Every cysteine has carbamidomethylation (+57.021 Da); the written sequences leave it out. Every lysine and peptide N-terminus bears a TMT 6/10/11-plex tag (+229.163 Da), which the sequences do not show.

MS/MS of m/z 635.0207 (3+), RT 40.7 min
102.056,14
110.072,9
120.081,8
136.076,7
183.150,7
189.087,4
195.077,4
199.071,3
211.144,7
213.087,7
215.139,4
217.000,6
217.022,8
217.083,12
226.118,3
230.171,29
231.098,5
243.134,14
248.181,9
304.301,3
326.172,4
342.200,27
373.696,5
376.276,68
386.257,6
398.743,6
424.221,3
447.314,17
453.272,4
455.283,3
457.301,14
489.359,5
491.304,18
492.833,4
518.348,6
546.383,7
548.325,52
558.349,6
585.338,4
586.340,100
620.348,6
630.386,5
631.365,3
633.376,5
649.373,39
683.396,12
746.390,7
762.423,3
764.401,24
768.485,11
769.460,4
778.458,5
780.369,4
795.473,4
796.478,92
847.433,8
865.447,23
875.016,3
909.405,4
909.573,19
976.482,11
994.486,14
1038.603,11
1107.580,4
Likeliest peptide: GVAEPLLETDTGDK [high, 99%]
Modifications: only the fixed ones; Calculated monoisotopic mass: 1902.0352 Da; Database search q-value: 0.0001; Precursor neutral mass: 1902.040 Da; Order not shown by the fragments: G1-V2
Annotation:
- b4, 586.34
- b6, 796.48
- y1, 376.28
- y3, 548.33
- y4, 649.37
- intact tag, 230.17
- y5, 764.40
- y6, 865.45
- y2, 491.30
- y7, 994.49
- b3, 457.30
- imm. E, 102.06
- internal LE, 243.13
- b5, 683.40
- internal TD, 217.08
- b8, 1038.60
- y7-H2O, 976.48
- a6, 768.49
- y6-H2O, 847.43
- internal ET-H2O, 213.09
- internal PL-CO, 183.15
- y5-H2O, 746.39
- internal PL, 211.14
- a4, 558.35
- b2, 386.26
- y5-H2O++, 373.70
- internal ET, 231.10
- internal EPLL, 453.27
- internal LE-CO, 215.14
- internal TD-CO, 189.09
- y8, 1107.58
- y6-H2O++, 424.22
- y4-H2O, 631.37
- internal TD-H2O, 199.07

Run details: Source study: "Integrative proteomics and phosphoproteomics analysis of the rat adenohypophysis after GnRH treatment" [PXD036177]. The sample is from Rattus norvegicus. Conditions of this sample: material: adenohypophysis; multiplexed conditions: negative control and GnRH (gonadorelin) treated. The sample was digested using trypsin. The measurements used Q Exactive HF as the mass spectrometer and HCD for fragmentation.